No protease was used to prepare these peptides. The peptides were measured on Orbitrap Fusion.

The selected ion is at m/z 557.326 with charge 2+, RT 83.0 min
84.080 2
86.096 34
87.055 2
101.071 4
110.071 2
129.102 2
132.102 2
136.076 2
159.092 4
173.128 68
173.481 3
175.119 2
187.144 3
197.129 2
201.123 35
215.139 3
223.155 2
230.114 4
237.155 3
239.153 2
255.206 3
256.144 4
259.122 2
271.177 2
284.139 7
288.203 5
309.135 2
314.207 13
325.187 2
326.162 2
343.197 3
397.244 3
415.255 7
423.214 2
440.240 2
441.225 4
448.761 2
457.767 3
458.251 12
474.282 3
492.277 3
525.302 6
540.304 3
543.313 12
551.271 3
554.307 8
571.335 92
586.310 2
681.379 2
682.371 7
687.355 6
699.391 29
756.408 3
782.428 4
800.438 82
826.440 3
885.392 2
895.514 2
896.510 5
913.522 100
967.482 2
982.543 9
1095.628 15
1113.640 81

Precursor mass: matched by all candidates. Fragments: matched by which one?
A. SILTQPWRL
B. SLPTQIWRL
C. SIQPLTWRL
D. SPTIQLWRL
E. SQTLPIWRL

The answer is A. A count of matched b and y ions gives 13 for A, 7 for B, 7 for C, 5 for D and 5 for E.

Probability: 99%
Ions assigned: 86.10 (L/I immonium), 101.07 (Q immonium), 132.10 (y1), 159.09 (W immonium), 173.13 (a2), 187.14 (int(LT-CO)), 197.13 (int(LT-H2O)), 201.12 (b2), 215.14 (int(LT)), 230.11 (int(TQ)), 256.14 (int(PW-CO)), 271.18 (y2-NH3), 284.14 (int(PW)), 288.20 (y2), 314.21 (b3), 325.19 (int(LTQ-H2O)), 343.20 (int(LTQ)), 397.24 (b4-H2O), 415.26 (b4), 440.24 (int(PWR)), 474.28 (y3), 525.30 (b5-H2O), 543.31 (b5), 554.31 (y4-NH3), 571.34 (y4), 682.37 (y5-NH3), 699.39 (y5), 782.43 (y6-H2O), 800.44 (y6), 826.44 (b7), 895.51 (y7-H2O), 913.52 (y7), 982.54 (b8), 1113.64 (precursor)